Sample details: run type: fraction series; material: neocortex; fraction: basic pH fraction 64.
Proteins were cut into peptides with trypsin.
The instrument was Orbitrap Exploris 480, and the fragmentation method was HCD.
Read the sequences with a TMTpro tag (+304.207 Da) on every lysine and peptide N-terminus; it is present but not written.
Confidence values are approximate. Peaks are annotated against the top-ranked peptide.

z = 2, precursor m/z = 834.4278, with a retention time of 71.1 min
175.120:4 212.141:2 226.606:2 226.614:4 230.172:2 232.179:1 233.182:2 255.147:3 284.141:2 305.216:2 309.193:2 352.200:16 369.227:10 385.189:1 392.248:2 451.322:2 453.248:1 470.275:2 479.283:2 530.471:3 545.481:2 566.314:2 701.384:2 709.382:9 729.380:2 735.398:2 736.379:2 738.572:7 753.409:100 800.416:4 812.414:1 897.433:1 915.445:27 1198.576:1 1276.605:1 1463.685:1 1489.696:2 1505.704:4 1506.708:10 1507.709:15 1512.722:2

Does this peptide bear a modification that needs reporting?
Negative.

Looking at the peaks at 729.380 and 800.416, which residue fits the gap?
A difference of 71.036 is observed; it matches alanine (A), residue mass 71.037.

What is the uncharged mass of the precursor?
A neutral mass of 1666.841 Da follows from (m/z − 1.00728) × 2.

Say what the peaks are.
y1 +R (175.120); y3 +PP (369.227); y4 +T (470.275); y6 +PW (753.409); y11 (1276.605); b1 +S (392.248); b2 +S (479.283); b3 +S (566.314); b4 +Y (729.380); b5 +A (800.416); b6 +D (915.445); b8 +PW (1198.576); y2-NH3 (255.147); y3-NH3 (352.200); y4-NH3 (453.248); y6-H2O (735.398); y6-NH3 (736.379); b6-H2O (897.433); a4 (701.384); internal PW (284.141); internal PWT (385.189); whole tag (305.216)

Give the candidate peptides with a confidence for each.
SSSYADPWTPPR
Chance of being right: 0.99

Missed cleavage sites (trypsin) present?
None were missed.